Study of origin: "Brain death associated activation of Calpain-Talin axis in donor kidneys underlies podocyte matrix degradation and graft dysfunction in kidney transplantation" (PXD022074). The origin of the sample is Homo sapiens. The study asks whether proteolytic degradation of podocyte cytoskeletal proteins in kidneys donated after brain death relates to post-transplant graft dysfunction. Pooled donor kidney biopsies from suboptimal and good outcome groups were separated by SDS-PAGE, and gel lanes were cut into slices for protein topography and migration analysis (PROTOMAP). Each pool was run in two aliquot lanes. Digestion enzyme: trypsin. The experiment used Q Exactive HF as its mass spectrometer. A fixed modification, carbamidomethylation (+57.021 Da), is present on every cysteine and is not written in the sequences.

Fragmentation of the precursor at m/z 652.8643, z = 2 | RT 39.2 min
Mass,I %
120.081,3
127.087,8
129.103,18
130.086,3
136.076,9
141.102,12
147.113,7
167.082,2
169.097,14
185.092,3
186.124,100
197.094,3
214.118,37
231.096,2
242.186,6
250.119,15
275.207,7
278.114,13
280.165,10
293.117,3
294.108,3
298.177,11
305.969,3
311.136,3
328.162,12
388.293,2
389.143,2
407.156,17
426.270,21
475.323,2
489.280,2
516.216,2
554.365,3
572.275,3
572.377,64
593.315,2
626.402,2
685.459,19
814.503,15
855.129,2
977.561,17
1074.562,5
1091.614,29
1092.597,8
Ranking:
1) NVNYEIPSLKK, 99%
PTMs: none
Elemental formula: C59H97N15O18
Monoisotopic mass: 1303.7136 Da
Precursor mass error: +0.3 ppm
Cleavages seen: 9 of 10
Source protein: CDK5 regulatory subunit-associated protein 3 (CDK5RAP3, Q96JB5)
Observed mass: 1303.714 Da
Annotation:
y1-H2O 129.103
y1-NH3 130.086
Y immonium 136.076
y1 147.113
PS-H2O internal 167.082
PS internal 185.092
a2 186.124
b2-NH3 197.094
b2 214.118
LK internal 242.186
NY-CO internal 250.119
y2 275.207
NY internal 278.114
IPS-H2O internal 280.165
IPS internal 298.177
b3-NH3 311.136
b3 328.162
y3 388.293
NYE-H2O internal 389.143
NYE internal 407.156
PSLK internal 426.270
y4 475.323
y8++ 489.280
y5-H2O 554.365
y5 572.377
y6 685.459
y7 814.503
y8 977.561
y9 1091.614